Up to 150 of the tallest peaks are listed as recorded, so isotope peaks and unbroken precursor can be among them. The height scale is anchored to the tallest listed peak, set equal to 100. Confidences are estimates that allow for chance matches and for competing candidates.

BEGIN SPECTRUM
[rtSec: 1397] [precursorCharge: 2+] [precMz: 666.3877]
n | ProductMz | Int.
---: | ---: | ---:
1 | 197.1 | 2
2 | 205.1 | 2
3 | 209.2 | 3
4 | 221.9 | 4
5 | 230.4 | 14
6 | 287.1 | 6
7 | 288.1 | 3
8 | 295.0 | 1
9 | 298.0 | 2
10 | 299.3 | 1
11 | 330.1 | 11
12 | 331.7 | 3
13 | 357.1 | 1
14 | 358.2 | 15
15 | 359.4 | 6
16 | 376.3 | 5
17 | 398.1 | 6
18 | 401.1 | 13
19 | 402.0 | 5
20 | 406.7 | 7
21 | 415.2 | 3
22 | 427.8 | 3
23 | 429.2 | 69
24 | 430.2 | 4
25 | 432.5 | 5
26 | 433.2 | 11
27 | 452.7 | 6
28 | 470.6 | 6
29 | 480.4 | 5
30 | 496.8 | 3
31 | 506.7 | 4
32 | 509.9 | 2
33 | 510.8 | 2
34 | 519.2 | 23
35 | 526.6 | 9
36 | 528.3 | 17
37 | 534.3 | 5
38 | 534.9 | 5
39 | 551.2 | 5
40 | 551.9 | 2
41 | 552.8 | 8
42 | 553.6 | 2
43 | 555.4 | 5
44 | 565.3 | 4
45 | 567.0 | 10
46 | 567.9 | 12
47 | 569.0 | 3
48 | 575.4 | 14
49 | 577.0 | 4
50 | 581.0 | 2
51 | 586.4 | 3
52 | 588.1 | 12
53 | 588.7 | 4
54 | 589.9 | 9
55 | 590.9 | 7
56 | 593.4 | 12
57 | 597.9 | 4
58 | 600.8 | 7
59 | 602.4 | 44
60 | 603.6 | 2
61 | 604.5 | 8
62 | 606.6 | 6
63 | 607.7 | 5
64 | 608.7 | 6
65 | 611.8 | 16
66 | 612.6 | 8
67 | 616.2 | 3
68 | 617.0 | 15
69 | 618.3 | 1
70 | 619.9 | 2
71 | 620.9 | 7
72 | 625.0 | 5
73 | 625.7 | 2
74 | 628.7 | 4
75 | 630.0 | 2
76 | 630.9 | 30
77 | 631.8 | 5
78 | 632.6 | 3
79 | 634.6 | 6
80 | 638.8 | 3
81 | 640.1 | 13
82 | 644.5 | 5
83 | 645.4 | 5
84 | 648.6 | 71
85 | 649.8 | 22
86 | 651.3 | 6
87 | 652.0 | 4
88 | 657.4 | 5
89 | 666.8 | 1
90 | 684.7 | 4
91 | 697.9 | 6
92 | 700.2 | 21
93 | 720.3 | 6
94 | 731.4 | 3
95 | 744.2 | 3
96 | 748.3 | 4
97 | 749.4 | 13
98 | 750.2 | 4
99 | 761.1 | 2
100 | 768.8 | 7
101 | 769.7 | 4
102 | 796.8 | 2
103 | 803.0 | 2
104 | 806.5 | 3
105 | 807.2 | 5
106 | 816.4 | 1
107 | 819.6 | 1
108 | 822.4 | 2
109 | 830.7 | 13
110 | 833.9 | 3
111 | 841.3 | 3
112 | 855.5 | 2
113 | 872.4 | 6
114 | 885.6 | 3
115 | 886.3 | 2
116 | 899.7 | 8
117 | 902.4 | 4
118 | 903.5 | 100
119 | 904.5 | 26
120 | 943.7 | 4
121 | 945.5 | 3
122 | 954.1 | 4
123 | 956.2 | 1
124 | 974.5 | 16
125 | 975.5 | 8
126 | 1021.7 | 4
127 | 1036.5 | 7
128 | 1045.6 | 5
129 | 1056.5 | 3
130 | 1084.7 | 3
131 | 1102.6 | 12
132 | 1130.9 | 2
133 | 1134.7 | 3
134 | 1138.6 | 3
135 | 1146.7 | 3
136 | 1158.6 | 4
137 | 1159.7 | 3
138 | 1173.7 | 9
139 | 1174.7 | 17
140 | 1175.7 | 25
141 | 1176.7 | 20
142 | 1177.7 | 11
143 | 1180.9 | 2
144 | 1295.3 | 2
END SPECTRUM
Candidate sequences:
* [+229.1629]-GAAPGSQTGK[+229.1629]: very strong
Formula: C51[13C]8H100N14[15N]2O18; Error: -0.2 ppm; Bond coverage: 8 of 9; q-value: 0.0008; Protein: Zinc finger protein 592 (ZNF592, Q92610); Position in protein: 472-481; Species: Homo sapiens; Order not fixed by the main ion series: S6-Q7
Peak annotations: 287.1 b1, 330.1 a2, 358.2 b2, 376.3 y1, 401.1 a3, 415.2 y2-H2O, 429.2 b3, 430.2 b3 13C, 433.2 y2, 534.3 y3, 565.3 b5-H2O, 731.4 y5-H2O, 749.4 y5, 750.2 y5 13C, 806.5 y6, 903.5 y7, 904.5 y7 13C, 974.5 y8, 975.5 y8 13C, 1045.6 y9

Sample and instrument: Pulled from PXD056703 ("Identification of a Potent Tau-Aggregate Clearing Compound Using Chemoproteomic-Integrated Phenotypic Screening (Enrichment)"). Species sampled: Homo sapiens. Protein digestion was performed with trypsin. Run on Orbitrap Fusion Lumos, fragmented with CID. Fragments were measured at unit resolution, so match them within 0.5 m/z.